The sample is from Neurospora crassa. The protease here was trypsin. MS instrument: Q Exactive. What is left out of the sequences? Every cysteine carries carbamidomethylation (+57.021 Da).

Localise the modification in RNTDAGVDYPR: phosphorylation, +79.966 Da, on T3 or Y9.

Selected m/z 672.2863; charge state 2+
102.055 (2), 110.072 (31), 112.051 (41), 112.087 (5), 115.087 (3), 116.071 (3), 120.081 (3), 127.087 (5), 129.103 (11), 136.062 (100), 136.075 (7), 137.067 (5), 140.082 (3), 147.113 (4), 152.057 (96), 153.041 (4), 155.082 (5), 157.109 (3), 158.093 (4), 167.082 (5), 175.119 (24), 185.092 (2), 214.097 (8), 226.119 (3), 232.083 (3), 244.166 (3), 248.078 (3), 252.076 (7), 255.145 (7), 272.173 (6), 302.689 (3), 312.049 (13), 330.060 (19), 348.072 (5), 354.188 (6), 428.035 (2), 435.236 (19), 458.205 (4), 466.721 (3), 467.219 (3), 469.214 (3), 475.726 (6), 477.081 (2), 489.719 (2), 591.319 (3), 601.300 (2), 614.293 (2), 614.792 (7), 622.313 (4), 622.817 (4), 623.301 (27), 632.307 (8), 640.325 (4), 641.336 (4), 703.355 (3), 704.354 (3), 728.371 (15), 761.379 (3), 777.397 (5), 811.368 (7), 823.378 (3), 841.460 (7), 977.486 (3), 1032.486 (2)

The site turns out to be T3: RNT[Phospho]DAGVDYPR. Fits T3, not Y9: y3 at 435.236 and y7 at 777.397.

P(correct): 90%
Identified fragments: 175.12 y1 +R | 272.17 y2 +P | 435.24 y3 +Y | 777.40 y7 | 157.11 y1-H2O | 158.09 y1-NH3 | 255.15 y2-NH3 | 632.31 y5-NH3 | 354.19 b3-H3PO4 | 469.21 b4-H3PO4 | 811.37 b8-H3PO4 | 623.30 precursor-H3PO4^2 | 112.09 imm(R-NH3) | 136.08 imm(Y)